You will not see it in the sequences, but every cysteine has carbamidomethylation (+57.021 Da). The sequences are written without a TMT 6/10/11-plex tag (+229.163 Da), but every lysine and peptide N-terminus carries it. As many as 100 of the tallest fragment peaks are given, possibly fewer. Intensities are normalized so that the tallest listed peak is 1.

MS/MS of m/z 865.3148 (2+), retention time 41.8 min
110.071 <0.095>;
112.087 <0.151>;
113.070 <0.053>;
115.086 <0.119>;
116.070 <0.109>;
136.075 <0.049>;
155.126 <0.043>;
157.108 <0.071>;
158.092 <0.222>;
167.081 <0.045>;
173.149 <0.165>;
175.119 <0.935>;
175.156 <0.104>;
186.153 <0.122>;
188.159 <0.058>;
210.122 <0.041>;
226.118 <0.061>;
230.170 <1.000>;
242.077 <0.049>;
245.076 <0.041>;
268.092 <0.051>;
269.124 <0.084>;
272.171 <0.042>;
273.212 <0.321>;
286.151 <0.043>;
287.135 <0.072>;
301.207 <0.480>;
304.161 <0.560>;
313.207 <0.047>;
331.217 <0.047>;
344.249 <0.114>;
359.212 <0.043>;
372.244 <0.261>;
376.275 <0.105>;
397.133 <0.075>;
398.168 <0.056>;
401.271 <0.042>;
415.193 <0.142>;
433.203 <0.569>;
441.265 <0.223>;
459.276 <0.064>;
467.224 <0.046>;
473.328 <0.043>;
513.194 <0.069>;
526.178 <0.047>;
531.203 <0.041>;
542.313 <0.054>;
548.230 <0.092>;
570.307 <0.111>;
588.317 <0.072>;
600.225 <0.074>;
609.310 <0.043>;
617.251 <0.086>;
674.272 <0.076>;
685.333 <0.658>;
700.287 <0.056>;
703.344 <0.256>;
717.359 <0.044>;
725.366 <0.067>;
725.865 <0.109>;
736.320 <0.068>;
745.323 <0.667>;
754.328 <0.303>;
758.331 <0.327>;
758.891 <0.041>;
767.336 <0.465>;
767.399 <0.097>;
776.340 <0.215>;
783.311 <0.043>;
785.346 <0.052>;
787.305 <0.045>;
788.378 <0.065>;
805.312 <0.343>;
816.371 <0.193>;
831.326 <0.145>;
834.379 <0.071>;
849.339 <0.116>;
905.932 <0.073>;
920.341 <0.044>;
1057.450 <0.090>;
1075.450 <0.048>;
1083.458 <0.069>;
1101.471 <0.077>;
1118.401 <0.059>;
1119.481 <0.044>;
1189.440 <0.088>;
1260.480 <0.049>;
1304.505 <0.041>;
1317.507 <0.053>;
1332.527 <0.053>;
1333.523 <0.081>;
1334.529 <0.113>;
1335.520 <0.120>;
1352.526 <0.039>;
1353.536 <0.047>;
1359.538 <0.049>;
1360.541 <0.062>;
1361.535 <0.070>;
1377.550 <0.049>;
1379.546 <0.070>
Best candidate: AAS(ph)EDMTS(ph)DEER
Estimated confidence: 0.85
Next best: AAS(ph)EDMT(ph)SDEER (0.10)
Too few site-determining ions to place the modification firmly.
Elemental formula: C58[13C]4H103N16[15N]O34P2S; Error: -0.2 ppm; Intensity explained: 47%; Bond coverage: 7 of 11; Organism: Homo sapiens; Neutral mass: 1728.615 Da
Fragment assignments under the best match: 112.087 = R-NH3 immonium | 157.108 = y1-H2O | 158.092 = y1-NH3 | 175.119 = y1 | 230.170 = tag ion | 273.212 = a1 | 286.151 = y2-H2O | 287.135 = y2-NH3 | 301.207 = b1 | 304.161 = y2 | 344.249 = a2 | 372.244 = b2 | 415.193 = y3-H2O | 433.203 = y3 | 441.265 = b3-H3PO4 | 531.203 = y4-NH3 | 548.230 = y4 | 570.307 = b4-H3PO4 | 617.251 = y5-H3PO4 | 685.333 = b5-H3PO4 | 783.311 = b5 | 816.371 = b6-H3PO4 | 849.339 = y7-H3PO4

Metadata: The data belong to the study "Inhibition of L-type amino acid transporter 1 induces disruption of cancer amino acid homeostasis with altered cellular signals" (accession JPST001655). Species: Homo sapiens. Sample conditions: material: biliary tract cancer cells; strain: KKU-100; time: 15 min; extract: Fe(III)-IMAC phosphopeptide enrichment. Proteins were proteolysed with trypsin. The instrument was Q Exactive.